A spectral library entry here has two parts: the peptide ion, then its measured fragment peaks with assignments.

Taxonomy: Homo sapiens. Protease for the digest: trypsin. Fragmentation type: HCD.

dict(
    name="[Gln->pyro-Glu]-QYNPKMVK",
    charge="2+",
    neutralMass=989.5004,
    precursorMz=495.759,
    mz_array=np.array([115.087, 129.054, 129.103, 130.079, 130.087, 136.076, 142.326, 147.113, 162.528, 163.524, 163.962, 195.970, 201.124, 226.156, 228.171, 236.121, 238.083, 246.181, 247.108, 250.757, 250.988, 272.971, 275.103, 278.115, 288.138, 292.684, 294.954, 301.691, 306.146, 313.025, 323.869, 327.688, 336.202, 344.125, 350.197, 357.195, 358.712, 371.000, 377.224, 387.207, 389.146, 439.848, 441.806, 454.974, 456.265, 459.816, 469.098, 477.824, 483.155, 505.318, 518.851, 584.365, 597.269, 602.371, 614.292, 669.334, 699.387, 716.422, 727.326, 745.336, 816.417, 844.407, 862.421, 987.345]),
    intensity_array=np.array([21, 30, 439, 24, 419, 102, 20, 658, 20, 22, 20, 22, 26, 488, 41, 30, 36, 249, 556, 24, 30, 107, 108, 30, 26, 31, 29, 160, 32, 28, 28, 29, 41, 59, 55, 128, 154, 33, 238, 106, 400, 42, 150, 213, 281, 148, 34, 906, 30, 139, 44, 50, 167, 999, 142, 62, 61, 51, 165, 438, 39, 240, 47, 35]),
    ann=["", "", "y1-H2O", "", "y1-NH3", "imm(Y)", "", "y1", "", "", "", "", "", "internal-PK", "y2-H2O", "", "", "y2", "a2", "", "", "", "b2", "internal-YN", "", "", "", "y5^2", "", "", "", "", "", "", "y6-NH3^2", "internal-PKM", "y6^2", "", "y3", "", "b3", "", "", "", "internal-PKMV", "", "", "", "", "y4", "", "", "b5-NH3", "y5", "b5", "", "y6-NH3", "y6", "b6-H2O", "b6", "", "b7", "", ""]
)
Chance of being right: 99%

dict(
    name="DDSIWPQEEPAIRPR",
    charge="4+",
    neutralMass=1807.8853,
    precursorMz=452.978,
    mz_array=np.array([115.087, 120.081, 130.065, 132.081, 136.076, 141.103, 159.092, 170.060, 173.129, 175.119, 185.056, 187.087, 191.118, 198.124, 201.124, 203.066, 219.113, 226.119, 231.062, 249.160, 272.173, 290.099, 294.143, 298.139, 300.083, 318.094, 335.662, 344.667, 346.714, 355.164, 355.227, 361.184, 385.173, 392.545, 398.220, 403.184, 410.744, 413.167, 419.749, 431.178, 444.713, 454.973, 475.265, 484.205, 484.270, 524.331, 530.781, 539.295, 539.788, 548.300, 553.354, 570.796, 579.307, 587.279, 588.297, 588.815, 595.373, 596.826, 617.255, 631.377, 688.325, 689.867, 692.420, 709.448]),
    intensity_array=np.array([88, 79, 110, 58, 46, 44, 811, 115, 173, 79, 338, 128, 107, 46, 78, 216, 109, 219, 292, 58, 120, 49, 121, 44, 359, 310, 111, 67, 103, 62, 675, 41, 124, 173, 401, 47, 117, 180, 207, 83, 55, 80, 163, 70, 653, 58, 62, 115, 521, 417, 46, 46, 234, 262, 69, 42, 48, 999, 72, 110, 125, 71, 117, 185]),
    ann=["", "", "", "", "", "", "imm(W)", "", "internal-SI-CO", "y1", "", "", "", "internal-PQ-CO", "internal-SI", "a2", "", "internal-PQ", "b2", "", "y2", "a3", "", "internal-EPA", "b3-H2O", "b3", "", "", "y6-NH3^2", "internal-PQE", "y6^2", "", "", "", "y10^3", "a4", "y7-H2O^2", "b4-H2O", "y7^2", "b4", "", "", "y8-H2O^2", "internal-PQEE", "y8^2", "y4-NH3", "", "y9-H2O^2", "y9-NH3^2", "y9^2", "", "", "", "", "", "", "y5-NH3", "y10^2", "b5", "", "", "y11^2", "y6-NH3", "y6"]
)
Chance of being right: 99%